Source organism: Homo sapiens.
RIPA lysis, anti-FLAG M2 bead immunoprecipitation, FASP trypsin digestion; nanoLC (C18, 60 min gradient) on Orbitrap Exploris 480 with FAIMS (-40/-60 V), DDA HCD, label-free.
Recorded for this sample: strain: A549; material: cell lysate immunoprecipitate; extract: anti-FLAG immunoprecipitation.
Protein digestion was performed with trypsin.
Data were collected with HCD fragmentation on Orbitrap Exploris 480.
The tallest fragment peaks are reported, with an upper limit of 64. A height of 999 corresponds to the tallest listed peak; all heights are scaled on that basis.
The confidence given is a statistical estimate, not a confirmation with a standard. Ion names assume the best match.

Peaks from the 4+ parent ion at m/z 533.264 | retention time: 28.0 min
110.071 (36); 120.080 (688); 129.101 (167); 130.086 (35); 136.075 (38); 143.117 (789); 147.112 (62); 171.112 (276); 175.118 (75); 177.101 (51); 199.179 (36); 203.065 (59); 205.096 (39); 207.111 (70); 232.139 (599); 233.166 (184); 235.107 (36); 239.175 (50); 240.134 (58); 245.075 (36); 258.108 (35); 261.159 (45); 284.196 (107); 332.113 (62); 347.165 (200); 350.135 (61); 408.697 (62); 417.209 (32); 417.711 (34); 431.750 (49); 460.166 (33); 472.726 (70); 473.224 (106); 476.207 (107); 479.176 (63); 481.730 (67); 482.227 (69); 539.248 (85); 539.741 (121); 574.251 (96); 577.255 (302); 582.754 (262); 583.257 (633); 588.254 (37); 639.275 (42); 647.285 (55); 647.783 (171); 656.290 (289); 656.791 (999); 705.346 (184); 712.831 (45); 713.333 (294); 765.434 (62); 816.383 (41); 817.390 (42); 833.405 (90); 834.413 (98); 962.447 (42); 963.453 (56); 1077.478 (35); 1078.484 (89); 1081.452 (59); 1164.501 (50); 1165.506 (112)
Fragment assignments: none
Peptide call: no peptide assigned